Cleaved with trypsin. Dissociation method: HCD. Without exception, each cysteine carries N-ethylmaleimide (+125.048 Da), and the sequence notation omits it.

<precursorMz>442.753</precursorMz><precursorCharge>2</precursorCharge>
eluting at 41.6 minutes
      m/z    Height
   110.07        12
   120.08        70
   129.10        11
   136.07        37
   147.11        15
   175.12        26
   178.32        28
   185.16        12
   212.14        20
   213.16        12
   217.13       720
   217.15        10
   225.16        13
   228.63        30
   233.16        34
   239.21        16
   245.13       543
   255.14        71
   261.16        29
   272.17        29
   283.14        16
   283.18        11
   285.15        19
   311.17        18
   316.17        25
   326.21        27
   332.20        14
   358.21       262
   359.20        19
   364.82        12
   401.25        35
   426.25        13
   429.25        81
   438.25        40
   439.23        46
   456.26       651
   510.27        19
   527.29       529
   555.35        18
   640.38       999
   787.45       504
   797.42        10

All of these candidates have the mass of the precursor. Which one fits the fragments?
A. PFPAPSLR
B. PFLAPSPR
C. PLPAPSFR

PFLAPSPR, choice B. Compare the matched b and y ions: 6 for A, 11 for B and 2 for C.

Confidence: 99%
Fragment annotation:
120.08: immonium F
175.12: y1
217.13: a2
228.63: y4^2
233.16: int FL-CO
245.13: b2
255.14: y2-NH3
261.16: int FL
272.17: y2
332.20: int FLA
358.21: b3
359.20: y3
401.25: a4
429.25: b4
438.25: y4-H2O
439.23: y4-NH3
456.26: y4
510.27: y5-NH3
527.29: y5
640.38: y6
787.45: y7